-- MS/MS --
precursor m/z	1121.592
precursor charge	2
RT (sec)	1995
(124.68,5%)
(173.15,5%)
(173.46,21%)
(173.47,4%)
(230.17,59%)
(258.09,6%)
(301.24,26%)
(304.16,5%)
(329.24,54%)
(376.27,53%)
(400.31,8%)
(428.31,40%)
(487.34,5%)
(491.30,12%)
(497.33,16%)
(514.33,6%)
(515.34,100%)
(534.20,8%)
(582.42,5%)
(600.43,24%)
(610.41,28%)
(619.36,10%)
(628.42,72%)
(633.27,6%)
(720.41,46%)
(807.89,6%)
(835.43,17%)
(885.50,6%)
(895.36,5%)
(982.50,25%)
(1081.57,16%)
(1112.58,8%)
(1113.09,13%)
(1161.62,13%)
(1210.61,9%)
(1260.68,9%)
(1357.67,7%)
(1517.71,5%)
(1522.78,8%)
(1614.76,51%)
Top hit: (tmt)-VVSLPC(cam)FEVFDTQDK(tmt) (secure, 99%)
Mods: a TMT 6/10/11-plex tag on the N-terminus, carbamidomethylation on C6 and a TMT 6/10/11-plex tag on K15; Theoretical neutral mass: 2241.1757 Da; Cleavages seen: 14 of 14; Order taken from the database: none
Fragment ions: tag ion at 230.17; int. PC(cam) at 258.09; a(1) at 301.24; b(1) at 329.24; y(1) at 376.27; a(2) at 400.31; b(2) at 428.31; a(3) at 487.34; y(2) at 491.30; b(3)-H2O at 497.33; b(3) at 515.34; int. PC(cam)FE at 534.20; a(4) at 600.43; b(4)-H2O at 610.41; y(3) at 619.36; b(4) at 628.42; int. PC(cam)FEV at 633.27; y(4) at 720.41; y(11)(2+) at 807.89; y(5) at 835.43; b(6) at 885.50; y(6) at 982.50; y(7) at 1081.57; parent-H2O(2+) at 1112.58; parent-NH3(2+) at 1113.09; b(8) at 1161.62; y(8) at 1210.61; b(9) at 1260.68; y(9) at 1357.67; y(10) at 1517.71; b(11) at 1522.78; y(11) at 1614.76

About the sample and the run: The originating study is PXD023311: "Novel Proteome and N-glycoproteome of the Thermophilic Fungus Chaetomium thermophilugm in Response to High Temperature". organism=Thermochaetoides thermophila. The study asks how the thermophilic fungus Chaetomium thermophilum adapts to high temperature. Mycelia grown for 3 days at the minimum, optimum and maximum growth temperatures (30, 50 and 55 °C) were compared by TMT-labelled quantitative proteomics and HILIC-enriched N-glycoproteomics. Sample details: strain: CGMCC 3.17990; material: mycelium; medium: CCM medium; time: 3 days growth; temperature: 30, 50 and 55 °C mixed in one TMT set; fraction: 4. Digested with trypsin. The peptide ions were fragmented by HCD; the mass spectrometer was Q Exactive Plus.